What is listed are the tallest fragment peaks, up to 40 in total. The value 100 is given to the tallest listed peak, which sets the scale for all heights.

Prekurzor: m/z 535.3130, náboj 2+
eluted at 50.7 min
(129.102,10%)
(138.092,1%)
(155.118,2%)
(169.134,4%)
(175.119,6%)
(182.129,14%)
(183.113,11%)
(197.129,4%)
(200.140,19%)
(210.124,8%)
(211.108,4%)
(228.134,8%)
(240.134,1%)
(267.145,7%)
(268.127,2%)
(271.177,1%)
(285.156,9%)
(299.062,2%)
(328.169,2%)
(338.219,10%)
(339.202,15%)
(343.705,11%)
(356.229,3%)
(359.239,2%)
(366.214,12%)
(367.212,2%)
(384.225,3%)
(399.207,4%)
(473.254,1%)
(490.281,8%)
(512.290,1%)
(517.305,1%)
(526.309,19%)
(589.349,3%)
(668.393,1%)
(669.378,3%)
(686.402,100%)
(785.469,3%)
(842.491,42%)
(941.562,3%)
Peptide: QVGVPVMAIR (high, 99%)
Monoisotopic mass: 1068.6114 Da
Intensity explained: 80%
Order taken from the database: A8-I9
Fragment matches:
169.134	internal-VP-CO
175.119	y(1)
197.129	internal-VP
200.140	a(2)
210.124	b(2)-H2O
211.108	b(2)-NH3
228.134	b(2)
267.145	b(3)-H2O
268.127	b(3)-NH3
271.177	y(2)-NH3
285.156	b(3)
328.169	internal-PVM
343.705	y(6)++
356.229	a(4)
359.239	y(3)
366.214	b(4)-H2O
384.225	b(4)
399.207	internal-PVMA
473.254	y(4)-NH3
490.281	y(4)
512.290	internal-PVMAI
526.309	precursor-H2O++
589.349	y(5)
669.378	y(6)-NH3
686.402	y(6)
785.469	y(7)
842.491	y(8)
941.562	y(9)

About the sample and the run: Sample species: Homo sapiens. Fragmentation was done with HCD.